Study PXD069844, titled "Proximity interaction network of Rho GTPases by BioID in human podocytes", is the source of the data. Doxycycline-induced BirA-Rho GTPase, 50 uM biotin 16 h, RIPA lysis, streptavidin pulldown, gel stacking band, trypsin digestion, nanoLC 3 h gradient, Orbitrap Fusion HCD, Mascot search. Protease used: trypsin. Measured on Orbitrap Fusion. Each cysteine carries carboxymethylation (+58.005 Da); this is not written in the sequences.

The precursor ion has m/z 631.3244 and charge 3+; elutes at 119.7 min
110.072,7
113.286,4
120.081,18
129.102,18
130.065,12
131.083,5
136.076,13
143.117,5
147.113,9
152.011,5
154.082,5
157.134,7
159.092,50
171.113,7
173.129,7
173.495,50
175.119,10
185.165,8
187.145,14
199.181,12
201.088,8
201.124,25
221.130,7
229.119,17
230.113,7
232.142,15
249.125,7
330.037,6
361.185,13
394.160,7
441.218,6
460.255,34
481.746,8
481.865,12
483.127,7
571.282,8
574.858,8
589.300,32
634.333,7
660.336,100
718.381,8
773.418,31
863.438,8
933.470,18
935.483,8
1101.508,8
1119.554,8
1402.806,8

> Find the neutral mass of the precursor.
First m/z − 1.00728, then × 3: 1890.951 Da.

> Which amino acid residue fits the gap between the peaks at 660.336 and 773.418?
The two peaks differ by 113.082; this matches leucine or isoleucine (L/I), residue mass 113.084.

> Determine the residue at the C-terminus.
Arginine (R).

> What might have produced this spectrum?
* VETQKFEAWLAEVEGR (prob. 0.99)

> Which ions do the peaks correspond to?
120.081: imm F, 159.092: imm W, 175.119: y1, 201.088: internal EA, 201.124: a2, 229.119: b2, 230.113: internal TQ, 232.142: y2, 361.185: y3, 460.255: y4, 571.282: y5-H2O, 589.300: y5, 660.336: y6, 773.418: y7, 933.470: b8, 1119.554: b9

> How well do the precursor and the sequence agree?
Against the calculated m/z of 631.3231, the error is +2.0 ppm.

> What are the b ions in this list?
b2, b8 and b9.

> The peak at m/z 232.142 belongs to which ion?
Peak m/z 232.142 -> y2: the last 2 residues (GR), charge 1+.

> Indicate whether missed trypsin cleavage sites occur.
Total missed: 1 (after K5).